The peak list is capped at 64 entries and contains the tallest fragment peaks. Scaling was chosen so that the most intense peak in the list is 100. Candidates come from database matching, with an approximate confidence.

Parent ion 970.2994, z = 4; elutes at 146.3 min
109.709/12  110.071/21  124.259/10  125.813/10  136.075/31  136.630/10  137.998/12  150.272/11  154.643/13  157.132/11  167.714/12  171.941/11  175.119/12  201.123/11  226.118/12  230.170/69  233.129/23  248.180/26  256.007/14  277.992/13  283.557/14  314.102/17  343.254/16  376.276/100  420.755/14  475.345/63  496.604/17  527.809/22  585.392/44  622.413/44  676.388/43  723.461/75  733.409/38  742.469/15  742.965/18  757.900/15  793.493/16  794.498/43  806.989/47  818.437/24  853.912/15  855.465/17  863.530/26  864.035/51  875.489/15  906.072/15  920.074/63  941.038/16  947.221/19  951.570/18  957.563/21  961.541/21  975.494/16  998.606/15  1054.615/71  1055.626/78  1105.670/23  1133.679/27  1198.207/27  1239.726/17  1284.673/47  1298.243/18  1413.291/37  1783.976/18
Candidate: (+229.16)-KNIILEEGK(+229.16)EILVGDVGQTVDDPYATFVK(+229.16)
Posterior probability: 70%
Other contenders: K(+229.16)NIILEEGK(+229.16)EILVGDVGQTVDDPYATFVK(+229.16) (25%)
These differ only in where the modification sits.
Protein: ADF-H domain-containing protein (MANF, A0ABI7ZQ15)
Organism: Felis catus
Neutral mass: 3877.168 Da
Annotation (first sequence):
* 376.276 = y1
* 1055.626 = b15(2+)
* 723.461 = y4
* 1054.615 = y7
* 230.170 = tag ion
* 475.345 = y2
* 920.074 = b12(2+)
* 864.035 = b11(2+) isotope
* 1284.673 = y9
* 806.989 = b10(2+)
* 622.413 = y3
* 585.392 = b3
* 794.498 = y5
* 136.075 = immonium Y
* 1133.679 = b17(2+)
* 863.530 = b11(2+)
* 527.809 = y7(2+)
* 957.563 = y6
* 742.965 = b9(2+) isotope
* 1239.726 = b19-17(2+)
* 742.469 = b9(2+)
* 201.123 = int TV

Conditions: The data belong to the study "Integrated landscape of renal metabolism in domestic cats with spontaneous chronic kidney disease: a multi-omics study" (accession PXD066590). Species of origin: Felis catus. Experimental condition: material: kidney medulla. Digestion: trypsin. The peptides were measured on Orbitrap Fusion Lumos.